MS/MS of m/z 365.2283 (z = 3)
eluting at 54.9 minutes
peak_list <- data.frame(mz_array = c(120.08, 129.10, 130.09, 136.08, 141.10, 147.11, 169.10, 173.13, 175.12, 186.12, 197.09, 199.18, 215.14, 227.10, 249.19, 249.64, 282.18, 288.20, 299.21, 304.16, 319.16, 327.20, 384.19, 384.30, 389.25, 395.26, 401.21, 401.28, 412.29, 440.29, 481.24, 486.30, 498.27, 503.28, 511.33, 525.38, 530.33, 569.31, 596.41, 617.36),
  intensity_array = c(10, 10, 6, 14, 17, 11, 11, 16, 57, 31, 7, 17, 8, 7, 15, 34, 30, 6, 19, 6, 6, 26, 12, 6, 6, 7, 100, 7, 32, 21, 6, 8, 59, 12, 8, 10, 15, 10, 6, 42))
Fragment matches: 141.10 is b2-H2O++ | 169.10 is internal AP | 175.12 is y1 | 227.10 is internal PE | 249.64 is y4++ | 282.18 is b2-NH3 | 299.21 is b2 | 304.16 is y2 | 384.19 is y3-NH3 | 384.30 is a3 | 395.26 is b3-NH3 | 401.21 is y3 | 412.29 is b3 | 481.24 is y4-NH3 | 498.27 is y4 | 525.38 is b4 | 569.31 is y5 | 596.41 is b5
ID: IK[Carbamidomethyl]IIAPPER
Conf.: 55%
Lower-ranked matches: [Carbamidomethyl]-IKIIAPPER [15%]
Observed mass: 1092.663 Da

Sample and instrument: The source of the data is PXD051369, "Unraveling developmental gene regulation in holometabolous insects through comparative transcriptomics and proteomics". Organism: Bombyx mori. Conditions of this sample: material: whole animal; time: egg, freshly laid (white); stage: egg. Proteolysis: trypsin. Note that the data were acquired on Orbitrap Exploris 480 with HCD fragmentation.